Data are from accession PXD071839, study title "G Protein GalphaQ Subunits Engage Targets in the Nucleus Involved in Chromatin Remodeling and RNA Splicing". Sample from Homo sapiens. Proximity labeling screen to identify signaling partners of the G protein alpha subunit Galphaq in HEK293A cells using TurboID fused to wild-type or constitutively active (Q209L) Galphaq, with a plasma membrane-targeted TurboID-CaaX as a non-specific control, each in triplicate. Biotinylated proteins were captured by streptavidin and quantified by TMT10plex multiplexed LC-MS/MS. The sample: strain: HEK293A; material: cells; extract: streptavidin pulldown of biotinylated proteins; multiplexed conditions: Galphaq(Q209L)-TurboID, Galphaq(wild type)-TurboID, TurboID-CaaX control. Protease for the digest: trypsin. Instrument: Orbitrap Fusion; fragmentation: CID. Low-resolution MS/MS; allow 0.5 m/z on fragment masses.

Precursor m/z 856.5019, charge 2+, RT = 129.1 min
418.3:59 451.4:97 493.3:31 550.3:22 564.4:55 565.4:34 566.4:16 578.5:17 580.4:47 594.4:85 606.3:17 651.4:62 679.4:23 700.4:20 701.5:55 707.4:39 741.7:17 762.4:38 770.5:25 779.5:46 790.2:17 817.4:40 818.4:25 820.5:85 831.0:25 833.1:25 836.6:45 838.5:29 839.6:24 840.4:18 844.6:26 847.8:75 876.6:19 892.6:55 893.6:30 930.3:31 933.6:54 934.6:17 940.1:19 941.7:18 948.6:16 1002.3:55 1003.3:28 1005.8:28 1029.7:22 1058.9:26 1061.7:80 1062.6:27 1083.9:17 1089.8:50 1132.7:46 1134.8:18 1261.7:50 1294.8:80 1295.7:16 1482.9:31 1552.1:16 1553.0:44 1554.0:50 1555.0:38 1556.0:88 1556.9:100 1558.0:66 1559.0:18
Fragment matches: {"418.3": "b1", "451.4": "y1", "550.3": "a2", "578.5": "b2", "580.4": "y2", "651.4": "y3", "679.4": "a3", "707.4": "b3", "779.5": "y4", "820.5": "b4", "847.8": "prec-H2O^2+", "892.6": "y5", "893.6": "y5 13C", "933.6": "b5", "934.6": "b5 13C", "1005.8": "y6", "1061.7": "b6", "1062.6": "b6 13C", "1132.7": "b7", "1134.8": "y7", "1261.7": "b8", "1294.8": "y8", "1295.7": "y8 13C"}
Potential peptides: {"[TMTpro]-IC[Carbamidomethyl]EILQAEK[TMTpro]": "very high, 99%"}
Formula: C63[13C]14H132N14[15N]4O22S
Explained intensity: 43%
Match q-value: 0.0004
Protein match: Centromere protein F (CENPF, P49454)
Location: 1306-1314